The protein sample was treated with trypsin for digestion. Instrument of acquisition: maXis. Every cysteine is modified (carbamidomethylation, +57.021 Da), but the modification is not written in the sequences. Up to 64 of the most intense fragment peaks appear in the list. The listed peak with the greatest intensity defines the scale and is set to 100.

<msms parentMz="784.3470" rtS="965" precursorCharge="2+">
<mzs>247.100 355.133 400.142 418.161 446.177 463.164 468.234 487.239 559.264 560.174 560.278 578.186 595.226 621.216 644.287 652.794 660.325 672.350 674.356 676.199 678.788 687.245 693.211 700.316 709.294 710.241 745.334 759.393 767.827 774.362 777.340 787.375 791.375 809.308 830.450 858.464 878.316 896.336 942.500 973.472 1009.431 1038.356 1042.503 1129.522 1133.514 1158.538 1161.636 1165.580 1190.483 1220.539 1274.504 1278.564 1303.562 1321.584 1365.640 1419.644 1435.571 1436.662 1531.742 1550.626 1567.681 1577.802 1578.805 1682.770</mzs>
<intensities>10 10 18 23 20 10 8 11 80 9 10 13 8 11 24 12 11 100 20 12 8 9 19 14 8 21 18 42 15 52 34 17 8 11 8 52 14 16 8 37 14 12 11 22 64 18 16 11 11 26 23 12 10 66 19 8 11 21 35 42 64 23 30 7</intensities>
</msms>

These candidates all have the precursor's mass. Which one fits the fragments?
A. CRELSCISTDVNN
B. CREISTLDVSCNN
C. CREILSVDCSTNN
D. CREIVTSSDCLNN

(C)
b and y ions matched to peaks: 5 for A, 5 for B, 15 for C and 7 for D.

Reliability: 99%
Fragment annotation: 672.350 b5, 559.264 b4, 1321.584 b11, 1133.514 b9, 1567.681 prec, 858.464 b7, 759.393 b6, 973.472 b8, 1220.539 b10, 418.161 y4-17, 710.241 y6, 446.177 b3, 693.211 y6-17, 896.336 y8, 878.316 y8-18, 1009.431 y9, 578.186 y5-17, 652.794 b11-17^2, 809.308 y7, 487.239 b8^2, 247.100 y2, 1303.562 b11-18, 830.450 a7